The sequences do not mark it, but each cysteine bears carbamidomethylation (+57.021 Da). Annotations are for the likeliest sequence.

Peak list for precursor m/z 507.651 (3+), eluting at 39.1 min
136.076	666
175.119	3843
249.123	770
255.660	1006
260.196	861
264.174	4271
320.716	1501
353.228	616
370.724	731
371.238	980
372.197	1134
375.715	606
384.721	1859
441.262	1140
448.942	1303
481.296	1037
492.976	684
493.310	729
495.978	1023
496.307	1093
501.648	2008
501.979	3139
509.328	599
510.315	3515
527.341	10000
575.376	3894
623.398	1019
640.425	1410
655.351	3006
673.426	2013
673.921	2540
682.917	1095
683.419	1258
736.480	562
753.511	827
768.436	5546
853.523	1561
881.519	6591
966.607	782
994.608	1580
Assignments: 175.119 y1 +R, 527.341 y4 +PVR, 264.174 y4²⁺, 640.425 y5 +L, 320.716 y5²⁺, 753.511 y6 +L, 575.376 y10²⁺, 372.197 b4, 655.351 b7 +PSV, 768.436 b8 +L, 384.721 b8²⁺, 881.519 b9 +L, 441.262 b9²⁺, 994.608 b10 +L, 673.921 b13²⁺ +PVR, 509.328 y4-H2O, 510.315 y4-NH3, 255.660 y4-NH3²⁺, 623.398 y5-NH3, 736.480 y6-NH3, 673.426 y12-NH3²⁺, 375.715 b8-H2O²⁺, 853.523 a9, 966.607 a10, 501.648 p-H2O³⁺, 501.979 p-NH3³⁺, 353.228 int(PVR)
Candidate sequences:
1. GTGRPSVLLLPVRR (0.90)
Mods: none
Calculated mass: 1519.9311 Da
Intensity explained: 84%
Protein match: NADH dehydrogenase [ubiquinone] iron-sulfur protein 3, mitochondrial (NDUFS3, O75489)
Location: 23-36
Organism: Homo sapiens
Measured neutral mass: 1519.931 Da

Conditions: Taxonomy: Homo sapiens. Proteolysis was carried out with trypsin. Fragmentation | HCD.